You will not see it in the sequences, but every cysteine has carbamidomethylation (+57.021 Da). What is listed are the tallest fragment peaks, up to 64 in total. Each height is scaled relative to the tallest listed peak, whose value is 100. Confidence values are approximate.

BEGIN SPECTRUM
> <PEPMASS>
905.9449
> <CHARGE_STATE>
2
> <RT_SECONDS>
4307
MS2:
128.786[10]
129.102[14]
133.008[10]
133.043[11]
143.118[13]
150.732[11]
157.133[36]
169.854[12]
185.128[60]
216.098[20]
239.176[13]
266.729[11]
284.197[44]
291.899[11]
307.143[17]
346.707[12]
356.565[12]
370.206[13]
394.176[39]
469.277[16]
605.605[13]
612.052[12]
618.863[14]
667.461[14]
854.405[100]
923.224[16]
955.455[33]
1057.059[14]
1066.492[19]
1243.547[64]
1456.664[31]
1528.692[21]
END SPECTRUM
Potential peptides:
  ALVAGGVCQTPSYLSCK | confident
Calculated monoisotopic mass: 1809.8753 Da; Neutral mass: 1809.875 Da; Order not fixed by the main ion series: A1-L2, C8-Q9, P11-L14, C16-K17
Interpreted peaks:
mz,ion
854.405,y7+
1243.547,y10+
185.128,b2+
284.197,b3+
394.176,y3+
157.133,a2+
955.455,y8+
1456.664,y13+
1066.492,y9-NH3+
307.143,y2+
469.277,b6+
129.102,y1-H2O+
133.043,C(cam) immonium

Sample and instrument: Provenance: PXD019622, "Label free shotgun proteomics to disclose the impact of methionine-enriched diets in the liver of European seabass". The sample was taken from Dicentrarchus labrax. Conditions of this sample: material: liver; time: 85 days of feeding. Peptides were generated by digestion with trypsin. The mass spectrometer used for acquisition was Q Exactive.